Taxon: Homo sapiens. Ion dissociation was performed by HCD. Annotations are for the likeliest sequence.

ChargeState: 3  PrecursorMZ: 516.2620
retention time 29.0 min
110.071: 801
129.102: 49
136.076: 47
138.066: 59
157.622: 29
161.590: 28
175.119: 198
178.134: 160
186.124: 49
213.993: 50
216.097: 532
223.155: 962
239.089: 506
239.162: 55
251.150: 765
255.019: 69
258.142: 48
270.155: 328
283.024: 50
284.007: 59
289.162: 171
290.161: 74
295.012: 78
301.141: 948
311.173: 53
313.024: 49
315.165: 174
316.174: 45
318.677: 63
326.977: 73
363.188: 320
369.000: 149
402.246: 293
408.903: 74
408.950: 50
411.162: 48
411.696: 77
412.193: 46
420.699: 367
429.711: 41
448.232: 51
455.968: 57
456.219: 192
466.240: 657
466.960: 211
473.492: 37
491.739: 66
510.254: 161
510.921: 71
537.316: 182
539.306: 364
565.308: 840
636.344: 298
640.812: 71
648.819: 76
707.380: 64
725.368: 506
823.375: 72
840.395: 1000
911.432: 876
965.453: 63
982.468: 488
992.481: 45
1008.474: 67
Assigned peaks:
- y(1), 175.119
- y(2), 289.162
- y(3), 402.246
- y(4), 539.306
- y(4)++, 270.155
- y(6), 725.368
- y(6)++, 363.188
- y(7), 840.395
- y(7)++, 420.699
- y(8), 911.432
- y(8)++, 456.219
- y(9), 982.468
- y(9)++, 491.739
- y(12)++, 648.819
- b(2), 251.150
- b(4), 466.240
- b(5), 565.308
- b(6), 636.344
- b(6)++, 318.677
- b(7), 707.380
- b(10), 1008.474
- y(7)-NH3, 823.375
- y(7)-H2O++, 411.696
- b(4)-H2O, 448.232
- a(2), 223.155
- a(5), 537.316
- precursor-H2O+++, 510.254
- int. TN, 216.097
- int. TNV, 315.165
- imm H, 110.071
Rank 1: HITNVAAN[Deamidated]GEHLNR, firm, 99%
Formula: C64H103N23O22; Bond coverage: 10 of 13; From protein: DET1 homolog (DET1, Q7L5Y6); Location: 129-142